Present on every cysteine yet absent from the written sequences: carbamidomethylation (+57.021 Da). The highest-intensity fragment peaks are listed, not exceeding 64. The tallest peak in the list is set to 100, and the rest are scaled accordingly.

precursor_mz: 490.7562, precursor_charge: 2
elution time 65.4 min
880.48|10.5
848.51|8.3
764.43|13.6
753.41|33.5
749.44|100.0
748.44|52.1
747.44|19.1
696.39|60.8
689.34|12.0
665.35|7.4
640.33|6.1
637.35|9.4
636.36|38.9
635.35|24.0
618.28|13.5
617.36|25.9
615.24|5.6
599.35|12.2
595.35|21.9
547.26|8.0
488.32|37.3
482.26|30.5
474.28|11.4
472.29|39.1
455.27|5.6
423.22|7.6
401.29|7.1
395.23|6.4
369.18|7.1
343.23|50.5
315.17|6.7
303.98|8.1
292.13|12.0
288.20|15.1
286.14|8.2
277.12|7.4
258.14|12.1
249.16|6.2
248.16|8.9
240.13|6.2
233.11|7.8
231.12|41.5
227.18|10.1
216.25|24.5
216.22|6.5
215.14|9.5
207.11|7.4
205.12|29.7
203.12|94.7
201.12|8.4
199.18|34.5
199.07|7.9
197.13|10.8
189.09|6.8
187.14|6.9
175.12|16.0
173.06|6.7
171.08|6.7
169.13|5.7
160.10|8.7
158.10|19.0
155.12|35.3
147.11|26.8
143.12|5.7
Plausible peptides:
1. ESFESILR 90%
Modifications: none; Elemental formula: C43H69N11O15; Error: +0.4 ppm; Backbone bonds with an ion: 6 of 7; Protein's organism: Bos taurus; Residues the ladder does not order: E1-S2
Peak assignments: 175.12 y1 | 288.20 y2 | 401.29 y3 | 488.32 y4 | 617.36 y5 | 764.43 y6 | 599.35 y5-H2O | 199.07 b2-H2O | 189.09 a2
Probable co-eluting peptide: DGLTISFTK (2+), giving 147.11 y1 | 173.06 b2 | 248.16 y2 | 286.14 b3 | 395.23 y3 | 482.26 y4 | 595.35 y5 | 696.39 y6

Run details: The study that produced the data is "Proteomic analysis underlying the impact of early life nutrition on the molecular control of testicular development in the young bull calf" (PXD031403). This sample is of Bos taurus origin. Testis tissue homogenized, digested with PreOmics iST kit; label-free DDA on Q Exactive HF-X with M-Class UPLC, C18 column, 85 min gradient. Experimental condition: material: testes parenchyma. The proteins had been digested by trypsin. Fragmented by HCD.